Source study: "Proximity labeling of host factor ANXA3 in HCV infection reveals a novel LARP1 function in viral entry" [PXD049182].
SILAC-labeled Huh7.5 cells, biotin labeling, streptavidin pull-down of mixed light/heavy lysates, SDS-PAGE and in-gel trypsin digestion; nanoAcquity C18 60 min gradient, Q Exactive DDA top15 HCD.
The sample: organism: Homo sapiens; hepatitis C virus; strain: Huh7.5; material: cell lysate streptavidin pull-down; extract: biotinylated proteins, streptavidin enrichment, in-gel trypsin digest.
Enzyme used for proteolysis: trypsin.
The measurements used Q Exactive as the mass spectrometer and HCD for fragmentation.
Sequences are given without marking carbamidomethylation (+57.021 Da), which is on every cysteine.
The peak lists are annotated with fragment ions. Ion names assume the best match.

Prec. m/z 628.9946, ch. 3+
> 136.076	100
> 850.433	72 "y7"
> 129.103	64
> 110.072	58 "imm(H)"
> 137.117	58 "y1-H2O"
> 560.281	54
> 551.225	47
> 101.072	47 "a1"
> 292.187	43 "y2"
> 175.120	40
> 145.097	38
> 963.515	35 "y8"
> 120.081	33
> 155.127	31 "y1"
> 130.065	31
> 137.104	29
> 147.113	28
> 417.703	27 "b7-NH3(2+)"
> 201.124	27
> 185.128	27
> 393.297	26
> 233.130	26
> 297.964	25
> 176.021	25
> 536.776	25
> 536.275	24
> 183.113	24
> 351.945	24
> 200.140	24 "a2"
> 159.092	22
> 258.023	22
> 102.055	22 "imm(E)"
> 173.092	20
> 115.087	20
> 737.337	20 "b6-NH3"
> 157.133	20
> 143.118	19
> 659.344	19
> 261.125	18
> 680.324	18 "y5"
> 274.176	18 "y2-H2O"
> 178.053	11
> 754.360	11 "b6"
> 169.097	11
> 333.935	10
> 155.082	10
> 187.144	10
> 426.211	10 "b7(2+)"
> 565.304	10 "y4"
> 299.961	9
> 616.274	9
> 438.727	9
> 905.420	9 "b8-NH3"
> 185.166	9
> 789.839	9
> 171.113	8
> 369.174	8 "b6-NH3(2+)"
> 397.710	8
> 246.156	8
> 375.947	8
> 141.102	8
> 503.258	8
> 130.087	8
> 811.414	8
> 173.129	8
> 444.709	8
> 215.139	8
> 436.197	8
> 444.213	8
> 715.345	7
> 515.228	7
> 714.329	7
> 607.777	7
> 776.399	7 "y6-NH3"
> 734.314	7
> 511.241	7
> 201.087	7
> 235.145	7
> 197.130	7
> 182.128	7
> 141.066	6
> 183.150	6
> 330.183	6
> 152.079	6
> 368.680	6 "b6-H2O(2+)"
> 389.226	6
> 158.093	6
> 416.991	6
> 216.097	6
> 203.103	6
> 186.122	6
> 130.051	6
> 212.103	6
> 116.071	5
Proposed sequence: QVK[Label:13C(6)15N(2)]EM[Oxidation]NPALGIDCLHK[Label:13C(6)15N(2)]
Confidence in the match: 99%
PTMs: a heavy SILAC label on K3, oxidation on M5 and a heavy SILAC label on K16; Calculated monoisotopic mass: 1883.9568 Da; Precursor error: +2.7 ppm; Share of listed intensity explained: 30%; Order taken from the database: Q1-N6, G10-I11, C13-L14